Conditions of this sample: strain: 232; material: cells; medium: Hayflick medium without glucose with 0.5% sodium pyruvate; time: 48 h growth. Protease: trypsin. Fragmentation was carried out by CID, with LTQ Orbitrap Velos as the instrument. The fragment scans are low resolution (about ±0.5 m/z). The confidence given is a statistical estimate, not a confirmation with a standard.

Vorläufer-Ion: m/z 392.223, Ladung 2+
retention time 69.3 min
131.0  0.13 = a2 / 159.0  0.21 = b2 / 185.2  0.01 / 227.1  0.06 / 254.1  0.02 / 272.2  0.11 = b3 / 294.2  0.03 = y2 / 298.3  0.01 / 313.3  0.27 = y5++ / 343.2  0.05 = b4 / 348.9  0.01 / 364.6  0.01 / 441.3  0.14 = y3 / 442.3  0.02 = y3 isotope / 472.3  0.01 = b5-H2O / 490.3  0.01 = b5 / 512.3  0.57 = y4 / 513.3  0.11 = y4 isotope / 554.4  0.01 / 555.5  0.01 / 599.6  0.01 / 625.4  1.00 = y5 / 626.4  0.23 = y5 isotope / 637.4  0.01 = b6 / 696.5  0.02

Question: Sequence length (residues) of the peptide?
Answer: Residues: 7.

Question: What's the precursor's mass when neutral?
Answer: 782.431 Da, where the mass equals 2 times (m/z − 1.00728).

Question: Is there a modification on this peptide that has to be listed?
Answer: No, none to report.

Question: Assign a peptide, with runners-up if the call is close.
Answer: SAIAFFK
How sure: 0.99

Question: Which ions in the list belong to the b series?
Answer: b2, b3, b4, b5 and b6.

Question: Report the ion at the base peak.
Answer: The signal at m/z 625.4 is annotated y5: the last 5 residues (IAFFK), charge 1+.

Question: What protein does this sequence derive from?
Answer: AB hydrolase-1 domain-containing protein (mhp126, Q601S5, Mesomycoplasma hyopneumoniae), residues 170 to 176.

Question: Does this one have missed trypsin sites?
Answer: None were missed.